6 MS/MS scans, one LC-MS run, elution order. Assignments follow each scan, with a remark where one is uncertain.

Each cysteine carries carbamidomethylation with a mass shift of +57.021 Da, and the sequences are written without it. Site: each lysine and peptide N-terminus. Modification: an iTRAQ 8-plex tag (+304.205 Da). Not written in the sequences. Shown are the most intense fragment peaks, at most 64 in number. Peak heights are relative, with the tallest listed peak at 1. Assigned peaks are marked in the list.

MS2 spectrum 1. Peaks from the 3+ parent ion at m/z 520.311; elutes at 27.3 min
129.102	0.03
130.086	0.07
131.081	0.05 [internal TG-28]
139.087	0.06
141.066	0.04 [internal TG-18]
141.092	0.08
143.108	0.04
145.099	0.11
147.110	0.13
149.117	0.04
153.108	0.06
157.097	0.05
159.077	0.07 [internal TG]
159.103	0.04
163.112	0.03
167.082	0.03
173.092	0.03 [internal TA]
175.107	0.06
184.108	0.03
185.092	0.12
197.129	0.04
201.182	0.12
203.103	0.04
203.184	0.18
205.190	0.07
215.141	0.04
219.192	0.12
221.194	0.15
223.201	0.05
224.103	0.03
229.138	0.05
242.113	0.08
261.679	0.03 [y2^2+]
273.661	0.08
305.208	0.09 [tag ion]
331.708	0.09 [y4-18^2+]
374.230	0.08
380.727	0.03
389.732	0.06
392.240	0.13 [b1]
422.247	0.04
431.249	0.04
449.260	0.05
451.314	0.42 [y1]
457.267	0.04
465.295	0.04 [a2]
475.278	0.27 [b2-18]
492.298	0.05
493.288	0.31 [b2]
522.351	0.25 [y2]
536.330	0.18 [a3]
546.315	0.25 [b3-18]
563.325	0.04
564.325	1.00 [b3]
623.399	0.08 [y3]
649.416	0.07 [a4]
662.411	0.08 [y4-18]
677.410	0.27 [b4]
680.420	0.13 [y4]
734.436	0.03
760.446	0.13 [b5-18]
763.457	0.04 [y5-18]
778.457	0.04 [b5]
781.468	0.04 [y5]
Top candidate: STAITTGTAK
Reliability: 0.99
Formula: C53[13C]14H119N17[15N]2O22; Cleavages seen: 9 of 9; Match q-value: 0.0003; Neutral mass: 1557.911 Da

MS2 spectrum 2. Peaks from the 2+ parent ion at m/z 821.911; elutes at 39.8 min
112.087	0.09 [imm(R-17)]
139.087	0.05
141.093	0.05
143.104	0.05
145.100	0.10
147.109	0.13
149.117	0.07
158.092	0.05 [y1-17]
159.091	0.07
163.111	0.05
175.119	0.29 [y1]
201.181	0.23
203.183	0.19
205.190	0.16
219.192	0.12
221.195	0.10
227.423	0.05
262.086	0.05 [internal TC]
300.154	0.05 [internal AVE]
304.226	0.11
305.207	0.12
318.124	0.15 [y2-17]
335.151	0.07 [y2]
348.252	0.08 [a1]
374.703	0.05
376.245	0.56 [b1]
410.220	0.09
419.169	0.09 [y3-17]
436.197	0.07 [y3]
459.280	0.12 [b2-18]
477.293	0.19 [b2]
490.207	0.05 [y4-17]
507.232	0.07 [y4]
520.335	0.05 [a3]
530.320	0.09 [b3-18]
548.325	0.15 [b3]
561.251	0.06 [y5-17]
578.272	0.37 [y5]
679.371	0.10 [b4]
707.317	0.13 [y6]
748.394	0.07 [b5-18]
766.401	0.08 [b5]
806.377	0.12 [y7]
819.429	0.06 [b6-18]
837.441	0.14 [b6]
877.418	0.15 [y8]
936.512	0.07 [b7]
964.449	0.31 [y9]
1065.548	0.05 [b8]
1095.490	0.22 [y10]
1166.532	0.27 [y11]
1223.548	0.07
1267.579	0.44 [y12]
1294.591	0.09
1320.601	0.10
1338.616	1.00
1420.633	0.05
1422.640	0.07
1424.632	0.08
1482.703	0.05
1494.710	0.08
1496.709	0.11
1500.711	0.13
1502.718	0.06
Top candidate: ATAMSAVEAATCR
Reliability: 0.99
Formula: C59[13C]7H115N20[15N]O23S2; Cleavages seen: 12 of 12; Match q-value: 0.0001; Protein's organism: Capra hircus; Neutral mass: 1641.807 Da

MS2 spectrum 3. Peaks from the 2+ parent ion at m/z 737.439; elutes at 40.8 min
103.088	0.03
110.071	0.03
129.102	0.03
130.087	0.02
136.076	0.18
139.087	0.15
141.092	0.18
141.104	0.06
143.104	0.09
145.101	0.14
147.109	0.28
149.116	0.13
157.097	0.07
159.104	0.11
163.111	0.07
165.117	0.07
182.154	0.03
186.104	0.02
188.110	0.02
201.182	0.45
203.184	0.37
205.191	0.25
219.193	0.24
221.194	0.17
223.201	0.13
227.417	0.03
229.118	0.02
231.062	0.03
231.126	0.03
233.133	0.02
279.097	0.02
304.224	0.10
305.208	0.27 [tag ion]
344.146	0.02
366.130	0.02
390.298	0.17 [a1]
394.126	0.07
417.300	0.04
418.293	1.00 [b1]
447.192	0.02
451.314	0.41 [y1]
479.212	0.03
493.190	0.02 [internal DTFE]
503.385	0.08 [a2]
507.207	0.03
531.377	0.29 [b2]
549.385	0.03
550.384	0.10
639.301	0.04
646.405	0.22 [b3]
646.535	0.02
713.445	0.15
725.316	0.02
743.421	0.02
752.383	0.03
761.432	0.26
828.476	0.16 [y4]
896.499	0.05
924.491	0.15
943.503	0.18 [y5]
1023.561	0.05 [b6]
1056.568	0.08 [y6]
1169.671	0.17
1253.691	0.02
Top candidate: ILDTFEK
Reliability: 0.70
Neutral mass: 1472.863 Da

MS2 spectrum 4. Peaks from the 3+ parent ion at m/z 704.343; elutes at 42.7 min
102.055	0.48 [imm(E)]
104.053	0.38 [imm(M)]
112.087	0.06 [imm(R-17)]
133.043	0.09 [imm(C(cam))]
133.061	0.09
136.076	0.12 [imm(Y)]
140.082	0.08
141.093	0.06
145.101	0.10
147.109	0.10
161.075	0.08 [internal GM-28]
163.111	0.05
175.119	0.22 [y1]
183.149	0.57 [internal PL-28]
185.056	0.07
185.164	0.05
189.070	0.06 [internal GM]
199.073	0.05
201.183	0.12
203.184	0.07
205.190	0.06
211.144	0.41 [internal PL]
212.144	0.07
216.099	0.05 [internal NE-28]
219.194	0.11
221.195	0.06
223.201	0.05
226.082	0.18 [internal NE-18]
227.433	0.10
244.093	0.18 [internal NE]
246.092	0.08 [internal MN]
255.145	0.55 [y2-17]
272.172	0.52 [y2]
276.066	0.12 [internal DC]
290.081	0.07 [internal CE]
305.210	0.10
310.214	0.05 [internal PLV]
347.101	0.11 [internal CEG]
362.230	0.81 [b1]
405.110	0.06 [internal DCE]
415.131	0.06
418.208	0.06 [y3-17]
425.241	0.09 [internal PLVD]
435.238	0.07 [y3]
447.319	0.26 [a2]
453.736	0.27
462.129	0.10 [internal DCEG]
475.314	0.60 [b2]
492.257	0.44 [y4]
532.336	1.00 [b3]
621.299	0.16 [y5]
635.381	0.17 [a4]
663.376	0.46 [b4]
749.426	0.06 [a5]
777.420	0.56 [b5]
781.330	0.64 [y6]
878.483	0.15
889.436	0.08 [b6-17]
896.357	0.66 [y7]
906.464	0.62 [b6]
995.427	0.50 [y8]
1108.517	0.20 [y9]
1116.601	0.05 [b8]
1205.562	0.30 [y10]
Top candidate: GIGMNEPLVDCEGYPR
Reliability: 0.99
Formula: C83[13C]7H143N24[15N]O29S2; Cleavages seen: 15 of 15; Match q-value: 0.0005; Neutral mass: 2110.007 Da

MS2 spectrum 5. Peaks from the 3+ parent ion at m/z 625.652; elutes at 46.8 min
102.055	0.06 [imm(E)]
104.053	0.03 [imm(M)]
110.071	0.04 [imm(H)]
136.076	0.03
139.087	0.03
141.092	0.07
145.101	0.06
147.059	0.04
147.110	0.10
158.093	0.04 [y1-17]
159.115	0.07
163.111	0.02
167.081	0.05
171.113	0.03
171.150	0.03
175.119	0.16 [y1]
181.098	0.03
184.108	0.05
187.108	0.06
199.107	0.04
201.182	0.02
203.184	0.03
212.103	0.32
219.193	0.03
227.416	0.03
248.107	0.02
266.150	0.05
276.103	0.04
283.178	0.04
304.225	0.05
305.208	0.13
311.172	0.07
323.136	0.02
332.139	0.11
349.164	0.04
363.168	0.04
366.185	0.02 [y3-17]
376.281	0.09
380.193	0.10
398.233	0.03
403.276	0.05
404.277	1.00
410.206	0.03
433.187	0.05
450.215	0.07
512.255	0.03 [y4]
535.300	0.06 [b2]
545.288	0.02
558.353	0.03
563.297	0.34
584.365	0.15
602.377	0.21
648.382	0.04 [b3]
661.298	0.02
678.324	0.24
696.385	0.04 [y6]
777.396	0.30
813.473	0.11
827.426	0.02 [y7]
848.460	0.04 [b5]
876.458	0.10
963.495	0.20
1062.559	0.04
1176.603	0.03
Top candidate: TELEAAEMALEHAR
Reliability: 0.90
Formula: C72[13C]7H131N22[15N]O27S; Cleavages seen: 7 of 13; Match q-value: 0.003; Neutral mass: 1873.934 Da

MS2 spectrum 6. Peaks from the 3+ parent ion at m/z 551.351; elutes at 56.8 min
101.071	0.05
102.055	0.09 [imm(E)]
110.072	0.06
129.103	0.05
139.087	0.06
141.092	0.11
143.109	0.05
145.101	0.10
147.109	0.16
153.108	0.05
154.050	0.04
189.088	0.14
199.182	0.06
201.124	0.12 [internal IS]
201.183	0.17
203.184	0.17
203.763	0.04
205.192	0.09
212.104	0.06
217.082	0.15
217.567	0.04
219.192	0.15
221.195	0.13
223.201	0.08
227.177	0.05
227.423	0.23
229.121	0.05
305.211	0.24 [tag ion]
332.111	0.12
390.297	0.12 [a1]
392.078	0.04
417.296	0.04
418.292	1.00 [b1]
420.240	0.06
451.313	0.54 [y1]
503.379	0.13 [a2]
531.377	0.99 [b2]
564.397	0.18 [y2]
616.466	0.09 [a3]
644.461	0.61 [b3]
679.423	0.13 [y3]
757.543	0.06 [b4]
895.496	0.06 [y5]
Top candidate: ILLISEDLK
Reliability: 0.99
Formula: C62[13C]14H134N16[15N]2O21; Cleavages seen: 7 of 8; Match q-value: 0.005; Protein's organism: Capra hircus; Neutral mass: 1651.031 Da

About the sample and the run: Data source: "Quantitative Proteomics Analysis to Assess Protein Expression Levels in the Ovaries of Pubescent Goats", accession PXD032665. Sample origin: Capra hircus. Protease: trypsin. Instrument of acquisition: Q Exactive HF.